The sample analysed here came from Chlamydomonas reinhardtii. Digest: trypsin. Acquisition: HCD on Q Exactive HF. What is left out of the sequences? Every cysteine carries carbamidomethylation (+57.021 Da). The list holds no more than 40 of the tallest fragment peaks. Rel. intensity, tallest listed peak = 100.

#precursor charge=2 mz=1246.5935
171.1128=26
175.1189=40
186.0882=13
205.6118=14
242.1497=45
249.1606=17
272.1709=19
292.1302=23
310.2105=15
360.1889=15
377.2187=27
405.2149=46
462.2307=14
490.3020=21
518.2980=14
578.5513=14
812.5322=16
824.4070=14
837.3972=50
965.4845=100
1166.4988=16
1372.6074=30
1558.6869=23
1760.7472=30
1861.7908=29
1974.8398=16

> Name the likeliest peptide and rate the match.
LGAYLLTSDADEYDKPFMTGER
Reliability: 0.99

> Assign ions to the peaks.
965.4845 [y8]; 837.3972 [y7]; 405.2149 [b4]; 242.1497 [b3]; 175.1189 [y1]; 1760.7472 [y15]; 1372.6074 [y11]; 1861.7908 [y16]; 377.2187 [a4]; 171.1128 [b2]; 292.1302 [GAY internal]; 1558.6869 [y13]; 490.3020 [a5]; 518.2980 [b5]; 462.2307 [y4]